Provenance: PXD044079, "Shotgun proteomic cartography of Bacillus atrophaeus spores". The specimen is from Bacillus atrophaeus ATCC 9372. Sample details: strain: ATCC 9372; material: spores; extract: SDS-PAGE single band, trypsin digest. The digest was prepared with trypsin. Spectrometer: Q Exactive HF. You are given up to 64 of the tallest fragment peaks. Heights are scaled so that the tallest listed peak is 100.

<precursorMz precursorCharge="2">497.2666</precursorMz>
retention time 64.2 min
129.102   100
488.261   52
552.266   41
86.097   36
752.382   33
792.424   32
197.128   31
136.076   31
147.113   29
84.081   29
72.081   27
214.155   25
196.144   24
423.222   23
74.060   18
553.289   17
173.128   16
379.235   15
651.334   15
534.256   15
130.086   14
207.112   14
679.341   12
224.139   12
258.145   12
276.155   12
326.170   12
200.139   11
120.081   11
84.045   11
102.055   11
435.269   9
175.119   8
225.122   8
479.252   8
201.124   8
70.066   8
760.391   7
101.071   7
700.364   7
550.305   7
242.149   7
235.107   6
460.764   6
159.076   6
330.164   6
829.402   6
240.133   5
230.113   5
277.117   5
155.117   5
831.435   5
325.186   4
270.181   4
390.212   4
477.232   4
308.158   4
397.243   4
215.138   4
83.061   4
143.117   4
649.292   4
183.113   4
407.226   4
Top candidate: QLTVEFEK
Probability: 0.99
Modifications: none | Molecular formula: C45H72N10O15 | Calculated monoisotopic mass: 992.5179 Da | Precursor mass error: +0.8 ppm | Cleavages seen: 6 of 7 | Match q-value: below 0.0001 | Protein: Phage protein (BATR1942_03660, A0ABN3ZBW3) | Precursor neutral mass: 992.519 Da
Fragment matches:
129.102   100 "y1-H2O"
488.261   52 "precursor-H2O++"
552.266   41 "y4"
86.097   36 "immonium L/I"
752.382   33 "y6"
792.424   32 "n/a"
197.128   31 "internal LT-H2O"
136.076   31 "n/a"
147.113   29 "y1"
84.081   29 "immonium K-NH3"
72.081   27 "immonium V"
214.155   25 "a2"
196.144   24 "n/a"
423.222   23 "y3"
74.060   18 "immonium T"
553.289   17 "n/a"
173.128   16 "internal TV-CO"
379.235   15 "n/a"
651.334   15 "y5"
534.256   15 "y4-H2O"
130.086   14 "y1-NH3"
207.112   14 "n/a"
679.341   12 "n/a"
224.139   12 "b2-H2O"
258.145   12 "y2-H2O"
276.155   12 "y2"
326.170   12 "y5++"
200.139   11 "n/a"
120.081   11 "immonium F"
84.045   11 "immonium E-H2O"
102.055   11 "immonium E"
435.269   9 "n/a"
175.119   8 "n/a"
225.122   8 "b2-NH3"
479.252   8 "n/a"
201.124   8 "internal TV"
70.066   8 "n/a"
760.391   7 "n/a"
101.071   7 "a1"
700.364   7 "b6-H2O"
550.305   7 "n/a"
242.149   7 "b2"
235.107   6 "n/a"
460.764   6 "n/a"
159.076   6 "n/a"
330.164   6 "internal TVE"
829.402   6 "b7-H2O"
240.133   5 "n/a"
230.113   5 "n/a"
277.117   5 "internal EF"
155.117   5 "n/a"
831.435   5 "n/a"
325.186   4 "b3-H2O"
270.181   4 "n/a"
390.212   4 "n/a"
477.232   4 "internal TVEF"
308.158   4 "n/a"
397.243   4 "n/a"
215.138   4 "internal LT"
83.061   4 "n/a"
143.117   4 "n/a"
649.292   4 "n/a"
183.113   4 "internal TV-H2O"
407.226   4 "n/a"